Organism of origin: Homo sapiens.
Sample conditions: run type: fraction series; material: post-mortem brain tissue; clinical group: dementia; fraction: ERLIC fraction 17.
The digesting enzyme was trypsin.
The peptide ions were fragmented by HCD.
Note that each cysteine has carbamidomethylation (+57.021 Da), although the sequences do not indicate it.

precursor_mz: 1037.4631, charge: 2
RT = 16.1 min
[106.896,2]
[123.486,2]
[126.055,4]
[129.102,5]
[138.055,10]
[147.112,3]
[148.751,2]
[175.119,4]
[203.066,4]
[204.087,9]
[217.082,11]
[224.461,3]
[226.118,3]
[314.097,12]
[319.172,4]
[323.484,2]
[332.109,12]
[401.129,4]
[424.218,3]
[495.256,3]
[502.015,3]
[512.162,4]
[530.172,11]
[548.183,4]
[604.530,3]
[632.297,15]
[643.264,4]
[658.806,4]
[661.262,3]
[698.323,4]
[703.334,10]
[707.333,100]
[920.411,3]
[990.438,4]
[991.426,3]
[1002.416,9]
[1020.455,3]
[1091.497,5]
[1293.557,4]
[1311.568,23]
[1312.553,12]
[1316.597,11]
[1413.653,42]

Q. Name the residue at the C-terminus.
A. R = arginine.

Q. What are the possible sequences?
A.
1) SEDSELPPQTASEAPSEGSR (prob. 0.99)

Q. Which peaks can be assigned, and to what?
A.
y1: 175.12
y3: 319.17
y6: 632.30
y7: 703.33
y10: 990.44
y11: 1091.50
y13: 1316.60
y13^2: 658.81
y14: 1413.65
y14^2: 707.33
b2: 217.08
b3: 332.11
b5: 548.18
b6: 661.26
y14-18^2: 698.32
y18-18^2: 920.41
b3-18: 314.10
b4-18: 401.13
b5-18: 530.17
b6-18: 643.26
DS internal: 203.07
PQ internal: 226.12
PPQT internal: 424.22
PPQTA internal: 495.26

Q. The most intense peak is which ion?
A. At m/z 707.333: y14^2, corresponding to the last 14 residues (PPQTASEAPSEGSR), charge 2+.

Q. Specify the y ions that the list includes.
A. y1, y3, y6, y7, y10, y11, y13 and y14.

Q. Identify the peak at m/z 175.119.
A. m/z 175.119, ion y1, the last residue (R), charge 1+.